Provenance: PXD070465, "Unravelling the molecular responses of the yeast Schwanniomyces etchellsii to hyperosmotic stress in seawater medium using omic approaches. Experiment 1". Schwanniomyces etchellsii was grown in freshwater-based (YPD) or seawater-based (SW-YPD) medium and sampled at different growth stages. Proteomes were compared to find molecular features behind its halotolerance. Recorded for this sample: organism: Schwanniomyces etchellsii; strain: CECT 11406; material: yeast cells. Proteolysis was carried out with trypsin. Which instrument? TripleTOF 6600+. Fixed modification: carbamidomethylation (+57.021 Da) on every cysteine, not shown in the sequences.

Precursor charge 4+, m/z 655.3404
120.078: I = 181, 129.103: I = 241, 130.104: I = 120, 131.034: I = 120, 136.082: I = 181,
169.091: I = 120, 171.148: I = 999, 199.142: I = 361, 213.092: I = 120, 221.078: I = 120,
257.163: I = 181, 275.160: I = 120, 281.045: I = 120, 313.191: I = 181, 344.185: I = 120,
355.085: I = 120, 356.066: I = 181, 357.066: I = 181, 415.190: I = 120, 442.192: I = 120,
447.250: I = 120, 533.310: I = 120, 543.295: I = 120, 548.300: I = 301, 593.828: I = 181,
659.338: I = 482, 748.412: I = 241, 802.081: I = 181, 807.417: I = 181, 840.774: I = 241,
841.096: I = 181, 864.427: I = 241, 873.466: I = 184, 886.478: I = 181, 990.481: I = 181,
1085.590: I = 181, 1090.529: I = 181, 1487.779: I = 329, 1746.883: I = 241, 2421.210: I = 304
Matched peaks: {"y4": 447.250, "y5 +T": 548.300, "y7 +SI": 748.412, "y10 +TVH": 1085.590, "y10^2": 543.295, "y11^2 +T": 593.828, "y12^2 +M": 659.338, "y14 +GL": 1487.779, "y22^3": 807.417, "b2 +VV": 199.142, "b3 +N": 313.191, "b8": 873.466, "y1-H2O": 129.103, "y16-H2O^2": 864.427, "a2": 171.148, "Imm-F": 120.078}
Match: VVNDKFGIEEGLMTTVHSITATQK (confidence 90%)
Elemental formula: C114H188N30O38S | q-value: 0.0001 | Precursor neutral mass: 2617.332 Da